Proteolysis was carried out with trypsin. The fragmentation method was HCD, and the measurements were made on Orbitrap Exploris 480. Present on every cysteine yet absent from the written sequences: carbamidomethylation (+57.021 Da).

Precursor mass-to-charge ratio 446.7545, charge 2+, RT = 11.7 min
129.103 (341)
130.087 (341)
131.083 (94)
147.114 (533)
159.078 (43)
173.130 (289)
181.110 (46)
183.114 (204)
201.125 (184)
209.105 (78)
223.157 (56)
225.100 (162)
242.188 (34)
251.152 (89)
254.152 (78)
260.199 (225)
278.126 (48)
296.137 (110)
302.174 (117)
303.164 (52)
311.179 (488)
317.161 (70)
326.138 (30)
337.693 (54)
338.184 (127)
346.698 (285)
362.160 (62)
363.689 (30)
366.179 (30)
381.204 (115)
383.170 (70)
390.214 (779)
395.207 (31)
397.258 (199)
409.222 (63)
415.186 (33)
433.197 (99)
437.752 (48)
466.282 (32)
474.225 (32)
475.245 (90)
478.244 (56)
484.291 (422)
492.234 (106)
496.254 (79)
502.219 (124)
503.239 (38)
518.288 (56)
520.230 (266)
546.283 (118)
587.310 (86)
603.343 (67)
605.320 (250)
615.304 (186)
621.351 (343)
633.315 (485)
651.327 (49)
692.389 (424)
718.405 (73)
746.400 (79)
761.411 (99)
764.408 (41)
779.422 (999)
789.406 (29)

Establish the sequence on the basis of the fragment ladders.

Precursor m/z 446.7545 at 2+ works out to 891.494 Da neutral mass.

y ladder (C-terminus first), start = water + proton (19.018):
y1 147.114: +128.096 = K
y2 260.199: +113.085 = L/I
y3 397.258: +137.059 = H
y4 484.291: +87.033 = S
y5 621.351: +137.060 = H
y6 692.389: +71.038 = A
y7 779.422: +87.033 = S
Between the last y ion and the whole peptide (MH+): 113.08 = L/I

Reading the b ions from the N-terminus, with a proton (1.007) as the start:
b2 201.125: +200.118 = a gap that may be L/I + S, or T + V (this step gives no order)
b4 409.222: +208.097 = a gap that may be A + H (this step gives no order)
b5 496.254: +87.032 = S
b6 633.315: +137.061 = H
b7 746.400: +113.085 = L/I
Gap between the last b ion and the whole peptide (MH+, less water): 128.09 = K

The peptide in the match is ISAHSHIK, at 891.493 Da by calculation. Note that the steps do not separate L from I.

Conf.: very high
Peak identities:
* 129.103 = y_1-18
* 130.087 = y_1-17
* 131.083 = SA-28 internal
* 147.114 = y_1
* 159.078 = SA internal
* 173.130 = a_2
* 181.110 = AH-28 internal
* 183.114 = b_2-18
* 201.125 = b_2
* 209.105 = AH internal
* 223.157 = HI-28 internal
* 225.100 = HS internal
* 242.188 = y_2-18
* 251.152 = HI internal
* 254.152 = b_3-18
* 260.199 = y_2
* 278.126 = SAH-18 internal
* 296.137 = SAH internal
* 302.174 = y_5-18^2
* 311.179 = y_5^2
* 317.161 = b_6^2
* 337.693 = y_6-18^2
* 338.184 = y_6-17^2
* 346.698 = y_6^2
* 362.160 = HSH internal
* 381.204 = y_7-18^2
* 383.170 = SAHS internal
* 390.214 = y_7^2
* 397.258 = y_3
* 409.222 = b_4
* 433.197 = AHSH internal
* 437.752 = prec-18^2
* 466.282 = y_4-18
* 475.245 = HSHI internal
* 478.244 = b_5-18
* 484.291 = y_4
* 496.254 = b_5
* 603.343 = y_5-18
* 605.320 = a_6
* 615.304 = b_6-18
* 621.351 = y_5
* 633.315 = b_6
* 692.389 = y_6
* 718.405 = a_7
* 746.400 = b_7
* 761.411 = y_7-18
* 779.422 = y_7